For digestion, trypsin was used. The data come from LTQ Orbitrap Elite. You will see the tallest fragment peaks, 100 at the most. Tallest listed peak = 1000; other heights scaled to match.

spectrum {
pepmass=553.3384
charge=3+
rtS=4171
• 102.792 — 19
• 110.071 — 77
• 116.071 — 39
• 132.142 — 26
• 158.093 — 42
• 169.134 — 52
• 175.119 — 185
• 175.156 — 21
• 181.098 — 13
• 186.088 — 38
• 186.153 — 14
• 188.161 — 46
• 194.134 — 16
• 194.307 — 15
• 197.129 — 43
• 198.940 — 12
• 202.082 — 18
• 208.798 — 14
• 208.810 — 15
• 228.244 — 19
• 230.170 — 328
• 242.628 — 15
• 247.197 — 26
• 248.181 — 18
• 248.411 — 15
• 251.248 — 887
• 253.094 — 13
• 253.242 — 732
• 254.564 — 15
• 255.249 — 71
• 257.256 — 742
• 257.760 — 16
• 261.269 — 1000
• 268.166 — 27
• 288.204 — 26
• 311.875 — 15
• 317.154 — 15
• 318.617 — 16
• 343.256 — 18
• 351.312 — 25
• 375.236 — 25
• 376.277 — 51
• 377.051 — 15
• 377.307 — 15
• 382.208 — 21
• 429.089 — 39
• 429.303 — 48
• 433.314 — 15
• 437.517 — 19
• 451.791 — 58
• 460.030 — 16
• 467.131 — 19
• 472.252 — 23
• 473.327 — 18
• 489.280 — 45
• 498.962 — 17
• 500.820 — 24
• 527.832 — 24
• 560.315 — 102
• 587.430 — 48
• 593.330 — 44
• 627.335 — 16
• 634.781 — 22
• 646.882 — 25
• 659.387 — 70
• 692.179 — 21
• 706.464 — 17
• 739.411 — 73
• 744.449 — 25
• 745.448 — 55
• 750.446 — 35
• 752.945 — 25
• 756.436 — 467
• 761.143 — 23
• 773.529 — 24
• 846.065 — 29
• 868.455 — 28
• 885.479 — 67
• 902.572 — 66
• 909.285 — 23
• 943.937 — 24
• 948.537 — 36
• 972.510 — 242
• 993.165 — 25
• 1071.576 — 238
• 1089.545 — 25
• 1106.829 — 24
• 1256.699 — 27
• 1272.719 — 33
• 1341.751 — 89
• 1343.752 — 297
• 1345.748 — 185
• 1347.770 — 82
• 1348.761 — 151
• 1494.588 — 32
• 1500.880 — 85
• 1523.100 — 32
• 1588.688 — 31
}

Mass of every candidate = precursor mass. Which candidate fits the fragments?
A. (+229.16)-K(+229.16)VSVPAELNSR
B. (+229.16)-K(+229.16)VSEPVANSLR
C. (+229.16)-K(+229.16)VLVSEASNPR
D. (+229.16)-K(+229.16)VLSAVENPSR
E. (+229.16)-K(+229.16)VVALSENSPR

The answer is B. Ion matches (b and y): 7 for A, 14 for B, 4 for C, 4 for D and 4 for E.

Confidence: 99%
Assignments:
756.44	y7
230.17	tag ion
972.51	y9
1071.58	y10
175.12	y1
560.32	y5
739.41	y7-NH3
659.39	y6
885.48	y8
902.57	b4
451.79	b4^2
587.43	b1
489.28	y4
158.09	y1-NH3
868.46	y8-NH3
268.17	internal PVA
288.20	y2
375.24	y3
773.53	b3
472.25	y4-NH3
382.21	internal PVAN